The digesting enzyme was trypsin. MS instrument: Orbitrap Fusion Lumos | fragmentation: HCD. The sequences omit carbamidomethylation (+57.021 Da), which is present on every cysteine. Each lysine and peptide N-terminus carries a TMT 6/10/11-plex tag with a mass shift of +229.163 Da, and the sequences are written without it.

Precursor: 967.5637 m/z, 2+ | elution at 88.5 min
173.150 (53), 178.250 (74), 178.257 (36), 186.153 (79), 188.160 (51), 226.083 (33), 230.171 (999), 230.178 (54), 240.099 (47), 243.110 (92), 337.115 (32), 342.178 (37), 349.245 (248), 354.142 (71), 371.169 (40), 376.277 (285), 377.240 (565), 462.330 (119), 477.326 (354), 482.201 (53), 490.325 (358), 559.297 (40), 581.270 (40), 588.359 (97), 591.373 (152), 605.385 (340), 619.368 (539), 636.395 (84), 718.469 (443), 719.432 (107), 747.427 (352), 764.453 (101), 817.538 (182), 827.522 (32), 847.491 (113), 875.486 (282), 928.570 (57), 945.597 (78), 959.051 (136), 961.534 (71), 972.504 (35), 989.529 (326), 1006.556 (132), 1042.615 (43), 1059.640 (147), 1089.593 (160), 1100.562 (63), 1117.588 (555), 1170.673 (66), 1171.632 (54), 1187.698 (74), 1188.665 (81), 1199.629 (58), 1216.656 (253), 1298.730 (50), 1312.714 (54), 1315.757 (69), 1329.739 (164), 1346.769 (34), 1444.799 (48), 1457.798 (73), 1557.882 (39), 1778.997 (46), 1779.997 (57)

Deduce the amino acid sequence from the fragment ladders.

Neutral mass 1933.113 Da (precursor m/z 967.5637, 2+).

For the y series, read from the C-terminus and start from water plus a proton (19.018):
y1 376.277: +357.259 = K(+229.16)
y2 477.326: +101.049 = T
y3 605.385: +128.059 = Q
y4 718.469: +113.084 = L/I
y5 817.538: +99.069 = V
y6 945.597: +128.059 = Q
y7 1059.640: +114.043 = N
y8 1187.698: +128.058 = Q
y9 1315.757: +128.059 = Q
y10 1444.799: +129.042 = E
y11 1557.882: +113.083 = L/I
Delta (MH+ - last y): 376.24 = F with the terminal +229.16

b fragments, read from the N-terminus, starting with one proton (1.007):
b1 377.240: +376.233 = F with the terminal +229.16
b2 490.325: +113.085 = L/I
b3 619.368: +129.043 = E
b4 747.427: +128.059 = Q
b5 875.486: +128.059 = Q
b6 989.529: +114.043 = N
b7 1117.588: +128.059 = Q
b8 1216.656: +99.068 = V
b9 1329.739: +113.083 = L/I
b10 1457.798: +128.059 = Q
Spacing between the final b ion and MH+ minus water: 458.31 = a gap that fits K(+229.16) + T (order open)

The peptide FLEQQNQVLQTK is the match, with a theoretical mass of 1933.104 Da. The mass differences alone cannot distinguish L from I.

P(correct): 99%
Matched peaks: 376.277 y1 +K, 477.326 y2 +T, 605.385 y3 +Q, 718.469 y4 +L, 817.538 y5 +V, 945.597 y6 +Q, 1059.640 y7 +N, 1187.698 y8 +Q, 1315.757 y9 +Q, 1444.799 y10 +E, 1557.882 y11 +L, 377.240 b1 +F, 490.325 b2 +L, 619.368 b3 +E, 747.427 b4 +Q, 875.486 b5 +Q, 989.529 b6 +N, 1117.588 b7 +Q, 1216.656 b8 +V, 1329.739 b9 +L, 1457.798 b10 +Q, 588.359 y3-NH3, 928.570 y6-NH3, 1042.615 y7-NH3, 1170.673 y8-NH3, 1298.730 y9-NH3, 972.504 b6-NH3, 1100.562 b7-NH3, 1199.629 b8-NH3, 1312.714 b9-NH3, 349.245 a1, 462.330 a2, 591.373 a3, 719.432 a4, 847.491 a5, 961.534 a6, 1089.593 a7, 1188.665 a8, 959.051 parent-NH3^2+, 243.110 internal QN, 342.178 internal NQV, 371.169 internal QQN, 230.171 intact tag